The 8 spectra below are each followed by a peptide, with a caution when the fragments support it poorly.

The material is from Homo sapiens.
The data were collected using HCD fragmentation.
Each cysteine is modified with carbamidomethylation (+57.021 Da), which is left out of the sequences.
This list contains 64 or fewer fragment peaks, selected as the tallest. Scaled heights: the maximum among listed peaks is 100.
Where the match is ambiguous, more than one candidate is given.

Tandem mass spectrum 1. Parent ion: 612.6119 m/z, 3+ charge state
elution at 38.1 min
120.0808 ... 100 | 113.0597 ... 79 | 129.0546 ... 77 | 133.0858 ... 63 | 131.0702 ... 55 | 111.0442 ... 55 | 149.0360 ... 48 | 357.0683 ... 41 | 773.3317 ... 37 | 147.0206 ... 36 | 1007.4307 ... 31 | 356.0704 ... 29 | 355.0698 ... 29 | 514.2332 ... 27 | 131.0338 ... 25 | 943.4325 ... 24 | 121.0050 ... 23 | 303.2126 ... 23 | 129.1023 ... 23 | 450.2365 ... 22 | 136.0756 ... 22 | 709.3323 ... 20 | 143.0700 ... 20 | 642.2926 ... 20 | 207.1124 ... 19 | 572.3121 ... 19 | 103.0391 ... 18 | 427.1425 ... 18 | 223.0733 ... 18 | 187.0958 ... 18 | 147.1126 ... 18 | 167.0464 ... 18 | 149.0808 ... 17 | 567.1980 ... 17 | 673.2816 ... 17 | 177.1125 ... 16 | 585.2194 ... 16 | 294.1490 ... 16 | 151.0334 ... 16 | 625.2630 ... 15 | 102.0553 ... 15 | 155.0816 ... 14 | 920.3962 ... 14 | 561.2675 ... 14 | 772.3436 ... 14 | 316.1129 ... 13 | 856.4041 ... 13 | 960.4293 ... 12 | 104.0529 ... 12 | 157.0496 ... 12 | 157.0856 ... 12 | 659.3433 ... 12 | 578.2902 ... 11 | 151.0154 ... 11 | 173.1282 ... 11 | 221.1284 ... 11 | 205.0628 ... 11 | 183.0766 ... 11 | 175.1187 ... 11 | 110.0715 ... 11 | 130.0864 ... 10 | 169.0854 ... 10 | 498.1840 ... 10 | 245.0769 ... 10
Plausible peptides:
1. EAEDASLLSFMQGYM[Oxidation]K (confidence 90%)
Elemental formula: C79H122N18O28S2 | Theoretical neutral mass: 1834.8117 Da | Precursor mass error: +1.2 ppm | From protein: Apolipoprotein C-III (APOC3, P02656) | Location: 22-37 | Species: Homo sapiens
Annotated peaks:
102.0553 a1
104.0529 immonium M
120.0808 immonium F
129.1023 y1-H2O
130.0864 y1-NH3
136.0756 immonium Y
147.1126 y1
183.0766 b2-H2O
294.1490 y2
316.1129 internal-AED
427.1425 b4-H2O
450.2365 y4-CH4SO
498.1840 b5-H2O
514.2332 y4
578.2902 y5-CH4SO
585.2194 b6-H2O
625.2630 y5-NH3
642.2926 y5
709.3323 y6-CH4SO
773.3317 y6
856.4041 y7-CH4SO
920.3962 y7
943.4325 y8-CH4SO
1007.4307 y8

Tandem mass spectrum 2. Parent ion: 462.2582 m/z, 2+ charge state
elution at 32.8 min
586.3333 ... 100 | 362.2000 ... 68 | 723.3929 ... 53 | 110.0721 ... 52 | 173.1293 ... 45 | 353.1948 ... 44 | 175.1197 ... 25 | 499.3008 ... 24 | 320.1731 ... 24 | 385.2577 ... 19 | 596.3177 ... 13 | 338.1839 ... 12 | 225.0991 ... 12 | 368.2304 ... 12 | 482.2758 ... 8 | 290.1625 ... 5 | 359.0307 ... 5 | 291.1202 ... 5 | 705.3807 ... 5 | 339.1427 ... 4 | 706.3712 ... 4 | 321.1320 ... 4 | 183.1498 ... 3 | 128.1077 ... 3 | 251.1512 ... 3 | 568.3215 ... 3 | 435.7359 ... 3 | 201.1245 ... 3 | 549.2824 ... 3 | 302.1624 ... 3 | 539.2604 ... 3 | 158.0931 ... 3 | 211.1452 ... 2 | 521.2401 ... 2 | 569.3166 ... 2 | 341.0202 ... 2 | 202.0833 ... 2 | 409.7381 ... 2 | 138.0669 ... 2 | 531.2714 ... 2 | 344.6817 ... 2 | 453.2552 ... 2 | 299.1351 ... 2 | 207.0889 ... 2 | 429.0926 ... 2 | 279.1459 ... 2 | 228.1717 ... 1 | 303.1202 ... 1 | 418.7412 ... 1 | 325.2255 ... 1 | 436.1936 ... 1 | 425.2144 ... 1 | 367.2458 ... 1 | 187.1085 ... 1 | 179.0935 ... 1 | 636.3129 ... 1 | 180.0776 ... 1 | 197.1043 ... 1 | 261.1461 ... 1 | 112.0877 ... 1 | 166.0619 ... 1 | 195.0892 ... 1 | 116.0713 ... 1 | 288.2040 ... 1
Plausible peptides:
1. SIHSNPIR (confidence 90%)
2. SIHSNPLR (confidence 10%)
I/L variants: identical fragment masses.
Elemental formula: C39H66N14O12 | Theoretical neutral mass: 922.4985 Da | Precursor mass error: +3.7 ppm
Annotated peaks, assuming the first:
110.0721 immonium H
112.0877 immonium R-NH3
158.0931 y1-NH3
173.1293 a2
175.1197 y1
183.1498 internal-PI-CO
197.1043 internal-HS-CO
201.1245 b2
202.0833 internal-SN
207.0889 internal-HS-H2O
211.1452 internal-PI
225.0991 internal-HS
251.1512 internal-IH
288.2040 y2
299.1351 internal-SNP
320.1731 b3-H2O
321.1320 internal-HSN-H2O
338.1839 b3
339.1427 internal-HSN
353.1948 y6-H2O^2+
362.2000 y6^2+
367.2458 y3-H2O
368.2304 y3-NH3
385.2577 y3
409.7381 y7-H2O^2+
418.7412 y7^2+
425.2144 b4
436.1936 internal-HSNP
453.2552 precursor-H2O^2+
482.2758 y4-NH3
499.3008 y4
539.2604 b5
568.3215 y5-H2O
586.3333 y5
636.3129 b6
705.3807 y6-H2O
706.3712 y6-NH3
723.3929 y6

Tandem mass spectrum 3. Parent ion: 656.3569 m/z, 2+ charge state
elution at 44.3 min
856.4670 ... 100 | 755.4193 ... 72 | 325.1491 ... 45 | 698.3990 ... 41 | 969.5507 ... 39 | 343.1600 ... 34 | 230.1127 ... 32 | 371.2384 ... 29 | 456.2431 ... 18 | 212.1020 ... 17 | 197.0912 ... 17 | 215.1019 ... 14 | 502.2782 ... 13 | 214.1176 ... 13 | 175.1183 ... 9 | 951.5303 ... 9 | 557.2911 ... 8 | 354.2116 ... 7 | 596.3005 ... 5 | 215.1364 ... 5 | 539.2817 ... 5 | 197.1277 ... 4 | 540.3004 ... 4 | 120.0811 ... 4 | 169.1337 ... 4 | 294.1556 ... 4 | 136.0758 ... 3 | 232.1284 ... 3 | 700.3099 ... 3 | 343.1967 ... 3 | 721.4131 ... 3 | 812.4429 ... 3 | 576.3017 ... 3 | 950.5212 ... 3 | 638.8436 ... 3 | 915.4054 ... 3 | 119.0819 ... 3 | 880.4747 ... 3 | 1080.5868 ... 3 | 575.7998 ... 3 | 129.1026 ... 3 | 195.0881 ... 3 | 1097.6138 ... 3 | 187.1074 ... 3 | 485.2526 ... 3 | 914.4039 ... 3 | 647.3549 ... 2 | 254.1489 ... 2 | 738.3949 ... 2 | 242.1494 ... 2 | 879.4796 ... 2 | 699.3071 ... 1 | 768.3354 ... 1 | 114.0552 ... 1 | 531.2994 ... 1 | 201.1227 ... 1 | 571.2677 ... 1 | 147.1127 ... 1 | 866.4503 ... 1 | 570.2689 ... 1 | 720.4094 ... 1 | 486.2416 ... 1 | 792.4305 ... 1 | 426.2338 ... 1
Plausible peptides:
1. [Acetyl]-ATQLTGPVMPVR (confidence 99%)
Elemental formula: C57H98N16O17S | Theoretical neutral mass: 1310.7017 Da | Precursor mass error: -1.8 ppm | From protein: Large ribosomal subunit protein eL13 (RPL13, P26373) | Location: 147-158 | Species: Homo sapiens
Annotated peaks:
114.0552 b1
169.1337 internal-PV-CO
175.1183 y1
187.1074 a2
197.0912 b2-H2O
197.1277 internal-PV
212.1020 internal-TQ-H2O
215.1019 b2
215.1364 internal-LT
230.1127 internal-TQ
242.1494 internal-QL
254.1489 internal-GPV
325.1491 b3-H2O
343.1600 b3
343.1967 internal-TQL
354.2116 y3-NH3
371.2384 y3
456.2431 b4
485.2526 y4-NH3
502.2782 y4
539.2817 b5-H2O
540.3004 y10-H2O^2+
557.2911 b5
596.3005 b6-H2O
647.3549 precursor-H2O^2+
698.3990 y6
738.3949 y7-NH3
755.4193 y7
856.4670 y8
969.5507 y9
1080.5868 y10-NH3
1097.6138 y10

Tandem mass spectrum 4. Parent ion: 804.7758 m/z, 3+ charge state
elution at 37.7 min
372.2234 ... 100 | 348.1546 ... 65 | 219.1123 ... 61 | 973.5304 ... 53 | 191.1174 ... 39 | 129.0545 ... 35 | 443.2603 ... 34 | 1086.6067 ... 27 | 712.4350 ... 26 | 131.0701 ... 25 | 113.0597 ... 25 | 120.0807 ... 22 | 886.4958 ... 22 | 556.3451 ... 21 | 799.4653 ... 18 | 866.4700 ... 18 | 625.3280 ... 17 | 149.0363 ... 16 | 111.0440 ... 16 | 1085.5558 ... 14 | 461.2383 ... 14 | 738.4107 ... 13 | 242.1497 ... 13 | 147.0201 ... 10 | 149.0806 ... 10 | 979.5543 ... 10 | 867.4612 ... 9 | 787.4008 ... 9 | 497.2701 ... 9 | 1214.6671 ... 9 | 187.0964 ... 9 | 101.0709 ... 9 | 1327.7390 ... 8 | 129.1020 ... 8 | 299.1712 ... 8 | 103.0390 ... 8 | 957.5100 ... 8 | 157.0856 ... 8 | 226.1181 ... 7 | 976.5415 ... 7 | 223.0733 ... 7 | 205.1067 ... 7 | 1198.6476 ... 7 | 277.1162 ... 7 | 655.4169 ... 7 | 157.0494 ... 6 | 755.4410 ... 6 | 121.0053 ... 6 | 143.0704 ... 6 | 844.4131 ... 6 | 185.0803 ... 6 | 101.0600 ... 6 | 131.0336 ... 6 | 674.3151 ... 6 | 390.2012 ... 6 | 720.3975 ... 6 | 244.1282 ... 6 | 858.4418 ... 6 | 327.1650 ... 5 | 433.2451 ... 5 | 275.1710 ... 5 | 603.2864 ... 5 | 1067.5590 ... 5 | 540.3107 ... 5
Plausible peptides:
1. AFELPTGAGLQLQISSSGVIAPGAK (confidence 99%)
Elemental formula: C108H178N28O34 | Theoretical neutral mass: 2411.3060 Da | Precursor mass error: -0.2 ppm | From protein: Apolipoprotein B-100 (APOB, P04114) | Location: 835-859 | Species: Homo sapiens
Annotated peaks:
101.0709 immonium Q
120.0807 immonium F
129.1020 y1-H2O
191.1174 a2
219.1123 b2
226.1181 internal-APG
242.1497 internal-LQ
244.1282 internal-SGV
275.1710 y3
277.1162 internal-FE
299.1712 internal-GLQ
327.1650 internal-PTGA
348.1546 b3
372.2234 y4
390.2012 internal-FEL
433.2451 a4
443.2603 y5
461.2383 b4
497.2701 internal-PTGAGL
556.3451 y6
655.4169 y7
712.4350 y8
787.4008 b8
799.4653 y9
844.4131 b9
886.4958 y10
957.5100 b10
973.5304 y11
976.5415 y21^2+
1067.5590 b11-H2O
1085.5558 b11
1086.6067 y12
1198.6476 b12
1214.6671 y13
1327.7390 y14

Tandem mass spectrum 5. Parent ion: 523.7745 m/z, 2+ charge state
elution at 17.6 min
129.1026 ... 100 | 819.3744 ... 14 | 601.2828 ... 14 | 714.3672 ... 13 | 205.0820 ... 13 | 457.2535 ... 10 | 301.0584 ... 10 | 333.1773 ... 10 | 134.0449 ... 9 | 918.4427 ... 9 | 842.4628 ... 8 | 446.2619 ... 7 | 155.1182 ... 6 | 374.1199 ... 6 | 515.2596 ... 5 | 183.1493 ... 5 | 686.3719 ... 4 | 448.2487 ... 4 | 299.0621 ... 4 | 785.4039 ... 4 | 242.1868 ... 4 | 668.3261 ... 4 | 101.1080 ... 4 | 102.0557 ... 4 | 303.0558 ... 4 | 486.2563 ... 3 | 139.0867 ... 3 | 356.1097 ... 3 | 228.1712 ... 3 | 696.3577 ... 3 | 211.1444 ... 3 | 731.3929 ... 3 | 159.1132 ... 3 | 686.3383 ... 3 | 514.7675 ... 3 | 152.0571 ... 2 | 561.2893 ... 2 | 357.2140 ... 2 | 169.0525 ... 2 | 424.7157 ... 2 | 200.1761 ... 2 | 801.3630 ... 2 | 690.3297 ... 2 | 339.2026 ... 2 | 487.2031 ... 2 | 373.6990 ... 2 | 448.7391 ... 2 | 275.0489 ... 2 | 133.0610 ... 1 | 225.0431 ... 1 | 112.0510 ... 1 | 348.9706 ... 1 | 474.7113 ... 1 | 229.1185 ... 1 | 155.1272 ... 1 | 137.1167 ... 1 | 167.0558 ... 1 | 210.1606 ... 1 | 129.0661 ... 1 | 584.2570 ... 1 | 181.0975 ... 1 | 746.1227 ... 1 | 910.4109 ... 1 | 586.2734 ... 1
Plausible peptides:
1. KVEEDLKAD (confidence 99%)
Elemental formula: C44H75N11O18 | Theoretical neutral mass: 1045.5292 Da | Precursor mass error: +5.1 ppm
Annotated peaks:
101.1080 a1
102.0557 immonium E
134.0449 y1
200.1761 a2
205.0820 y2
210.1606 b2-H2O
211.1444 b2-NH3
228.1712 b2
229.1185 internal-VE
242.1868 internal-LK
333.1773 y3
339.2026 b3-H2O
356.1097 internal-EED-H2O
357.2140 b3
374.1199 internal-EED
446.2619 y4
448.2487 b8-H2O^2+
448.7391 b8-NH3^2+
457.2535 b8^2+
486.2563 b4
487.2031 internal-EEDL
514.7675 precursor-H2O^2+
515.2596 precursor-NH3^2+
561.2893 y5
584.2570 b5-NH3
601.2828 b5
686.3719 a6
690.3297 y6
696.3577 b6-H2O
714.3672 b6
801.3630 y7-H2O
819.3744 y7
842.4628 b7
918.4427 y8

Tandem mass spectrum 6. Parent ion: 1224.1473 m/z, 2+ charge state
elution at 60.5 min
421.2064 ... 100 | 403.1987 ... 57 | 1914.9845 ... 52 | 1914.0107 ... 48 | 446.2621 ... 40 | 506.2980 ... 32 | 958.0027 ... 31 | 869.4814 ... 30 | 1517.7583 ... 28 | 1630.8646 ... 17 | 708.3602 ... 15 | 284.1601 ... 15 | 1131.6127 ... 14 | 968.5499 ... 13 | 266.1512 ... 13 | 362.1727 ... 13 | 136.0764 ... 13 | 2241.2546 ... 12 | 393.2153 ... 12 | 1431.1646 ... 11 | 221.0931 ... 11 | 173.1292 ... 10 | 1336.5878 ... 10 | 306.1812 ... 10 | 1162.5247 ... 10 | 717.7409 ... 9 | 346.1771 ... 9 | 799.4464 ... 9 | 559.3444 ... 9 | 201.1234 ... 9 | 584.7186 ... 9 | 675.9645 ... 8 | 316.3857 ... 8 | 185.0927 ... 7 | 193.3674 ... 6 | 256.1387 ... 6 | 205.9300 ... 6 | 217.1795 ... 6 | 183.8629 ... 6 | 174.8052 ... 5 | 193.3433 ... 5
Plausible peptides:
1. SIYGIPSVINSANYVYFLGLEK (confidence 90%)
Elemental formula: C116H175N25O33 | Theoretical neutral mass: 2446.2784 Da | Precursor mass error: +0.7 ppm | From protein: Geranylgeranyl pyrophosphate synthase (GGPS1, O95749) | Location: 81-102 | Species: Homo sapiens
Annotated peaks:
136.0764 immonium Y
173.1292 a2
185.0927 internal-PS
201.1234 b2
221.0931 internal-YG
266.1512 internal-PSV-H2O
284.1601 internal-PSV
346.1771 b3-H2O
393.2153 a4
403.1987 b4-H2O
421.2064 b4
446.2621 y4
559.3444 y5
799.4464 b8-H2O
869.4814 y7
968.5499 y8
1131.6127 b11
1517.7583 y13
1630.8646 y14
1914.0107 y17

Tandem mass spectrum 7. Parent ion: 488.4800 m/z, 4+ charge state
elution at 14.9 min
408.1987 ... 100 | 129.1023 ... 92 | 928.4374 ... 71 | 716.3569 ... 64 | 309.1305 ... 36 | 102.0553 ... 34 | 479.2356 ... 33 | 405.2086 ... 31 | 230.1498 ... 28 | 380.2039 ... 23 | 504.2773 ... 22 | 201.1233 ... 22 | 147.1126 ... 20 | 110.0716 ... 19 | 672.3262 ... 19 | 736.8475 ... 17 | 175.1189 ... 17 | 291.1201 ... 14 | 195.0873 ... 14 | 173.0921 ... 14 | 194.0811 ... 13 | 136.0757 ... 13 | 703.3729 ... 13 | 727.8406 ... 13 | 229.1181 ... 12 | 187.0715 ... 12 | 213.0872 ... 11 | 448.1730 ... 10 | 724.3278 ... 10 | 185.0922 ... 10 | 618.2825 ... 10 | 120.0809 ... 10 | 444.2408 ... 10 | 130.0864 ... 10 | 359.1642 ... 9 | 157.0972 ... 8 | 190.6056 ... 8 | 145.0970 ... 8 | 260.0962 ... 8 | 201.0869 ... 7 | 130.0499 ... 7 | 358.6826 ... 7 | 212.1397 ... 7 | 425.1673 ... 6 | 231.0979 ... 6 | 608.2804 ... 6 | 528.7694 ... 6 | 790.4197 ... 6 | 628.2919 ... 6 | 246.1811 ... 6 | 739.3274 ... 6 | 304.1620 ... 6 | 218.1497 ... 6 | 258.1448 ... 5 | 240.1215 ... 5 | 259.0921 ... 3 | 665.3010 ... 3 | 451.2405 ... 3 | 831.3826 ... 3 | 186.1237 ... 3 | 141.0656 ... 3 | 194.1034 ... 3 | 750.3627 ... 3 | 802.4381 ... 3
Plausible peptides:
1. HGNVAEGETKPDPDVTER (confidence 90%)
Elemental formula: C80H127N25O32 | Theoretical neutral mass: 1949.9079 Da | Precursor mass error: -8.7 ppm | From protein: Hemopexin (HPX, P02790) | Location: 32-49 | Species: Homo sapiens
Annotated peaks:
102.0553 immonium E
110.0716 immonium H
173.0921 internal-AE-CO
175.1189 y1
185.0922 internal-PD-CO
187.0715 internal-EG
194.1034 y3-H2O^2+
195.0873 b2
201.0869 internal-AE
201.1233 internal-VT
212.1397 internal-TK-H2O
213.0872 internal-PD
230.1498 internal-TK
231.0979 internal-ET
240.1215 b5^2+
291.1201 b3-H2O
304.1620 y2
309.1305 b3
358.6826 y6^2+
380.2039 a4
405.2086 y3
408.1987 b4
425.1673 internal-PDPD
451.2405 a5
479.2356 b5
504.2773 y4
528.7694 y9^2+
608.2804 b6
618.2825 b12^2+
665.3010 b7
672.3262 y12^2+
716.3569 y6
724.3278 b14^2+
727.8406 y13-H2O^2+
736.8475 y13^2+
831.3826 y7
928.4374 y8

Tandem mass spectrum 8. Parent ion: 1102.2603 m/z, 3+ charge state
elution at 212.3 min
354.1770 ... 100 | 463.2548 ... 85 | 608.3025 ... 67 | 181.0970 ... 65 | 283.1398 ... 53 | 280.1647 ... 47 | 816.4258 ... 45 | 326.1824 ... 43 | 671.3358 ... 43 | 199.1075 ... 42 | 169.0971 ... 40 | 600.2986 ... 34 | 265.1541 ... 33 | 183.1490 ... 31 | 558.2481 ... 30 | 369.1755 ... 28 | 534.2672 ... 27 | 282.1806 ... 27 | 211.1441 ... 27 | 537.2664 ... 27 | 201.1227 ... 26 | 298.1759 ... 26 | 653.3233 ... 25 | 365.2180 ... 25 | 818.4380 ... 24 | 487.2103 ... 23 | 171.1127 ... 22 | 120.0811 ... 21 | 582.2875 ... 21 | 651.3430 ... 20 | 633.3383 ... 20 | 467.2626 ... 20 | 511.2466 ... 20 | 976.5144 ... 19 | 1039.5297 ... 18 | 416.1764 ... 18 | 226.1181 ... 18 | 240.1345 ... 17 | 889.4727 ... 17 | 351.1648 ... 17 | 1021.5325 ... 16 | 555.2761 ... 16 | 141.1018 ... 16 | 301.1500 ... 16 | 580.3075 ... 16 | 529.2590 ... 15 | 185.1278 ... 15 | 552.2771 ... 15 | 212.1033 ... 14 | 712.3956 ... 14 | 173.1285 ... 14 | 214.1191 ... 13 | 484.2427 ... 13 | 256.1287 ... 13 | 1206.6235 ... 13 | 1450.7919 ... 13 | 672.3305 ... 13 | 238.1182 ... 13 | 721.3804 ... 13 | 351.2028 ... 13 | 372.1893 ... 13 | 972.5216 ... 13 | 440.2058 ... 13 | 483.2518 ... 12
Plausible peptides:
1. LDASAAAAPASLPPSSPAAPIATFSLLPAGGAPTVF (confidence 60%)
Annotated peaks:
120.0811 immonium F
201.1227 a2
214.1191 internal-AAA
226.1181 internal-PAG
238.1182 internal-PAS-H2O
240.1345 internal-AAP
256.1287 internal-PAS
265.1541 y2
280.1647 internal-SLP-H2O
282.1806 internal-API
283.1398 internal-PAGG
298.1759 internal-SLP
301.1500 internal-ASAA
354.1770 internal-PAGGA
369.1755 b4-H2O
463.2548 y4
511.2466 b6-H2O
529.2590 b6
537.2664 internal-PPSSPA
582.2875 b7-H2O
600.2986 b7
653.3233 b8-H2O
671.3358 b8
816.4258 y9
1021.5325 b12-H2O